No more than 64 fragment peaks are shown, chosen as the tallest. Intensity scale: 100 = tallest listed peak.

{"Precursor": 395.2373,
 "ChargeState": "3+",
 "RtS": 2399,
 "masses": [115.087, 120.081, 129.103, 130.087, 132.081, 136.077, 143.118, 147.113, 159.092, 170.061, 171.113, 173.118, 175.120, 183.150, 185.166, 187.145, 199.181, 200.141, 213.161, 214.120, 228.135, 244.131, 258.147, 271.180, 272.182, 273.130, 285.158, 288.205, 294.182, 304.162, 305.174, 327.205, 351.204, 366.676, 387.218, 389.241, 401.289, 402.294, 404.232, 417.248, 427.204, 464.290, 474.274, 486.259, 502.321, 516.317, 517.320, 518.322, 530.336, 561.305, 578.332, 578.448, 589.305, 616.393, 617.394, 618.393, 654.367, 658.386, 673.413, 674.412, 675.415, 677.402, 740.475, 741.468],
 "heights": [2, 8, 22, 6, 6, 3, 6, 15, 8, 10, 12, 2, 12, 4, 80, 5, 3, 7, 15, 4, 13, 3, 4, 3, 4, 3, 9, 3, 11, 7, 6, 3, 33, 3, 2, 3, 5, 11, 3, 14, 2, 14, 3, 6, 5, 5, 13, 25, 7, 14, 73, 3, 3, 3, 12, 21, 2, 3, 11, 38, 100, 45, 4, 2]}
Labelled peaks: y1-18 129.103, y1-17 130.087, y1 147.113, b2 244.131, y2-18 258.147, y3 389.241, b4 486.259, y4 502.321
Top candidate: KDEIPVLLEK
Estimated confidence: high
Could also be: none
Modifications: none
Elemental formula: C54H94N12O17
Precursor mass error: +3.4 ppm
Share of listed intensity explained: 8%
Cleavages seen: 5 of 9
From protein: Elongation factor 2 (EFT1, P32324)
Position in protein: 293-302

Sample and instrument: Taxon: Saccharomyces cerevisiae. Conditions of this sample: material: mitochondria; genotype: fmp40 deletion; method: Orbitrap Exploris 480, DDA positive mode. Protease for the digest: trypsin. Peptides were fragmented with HCD.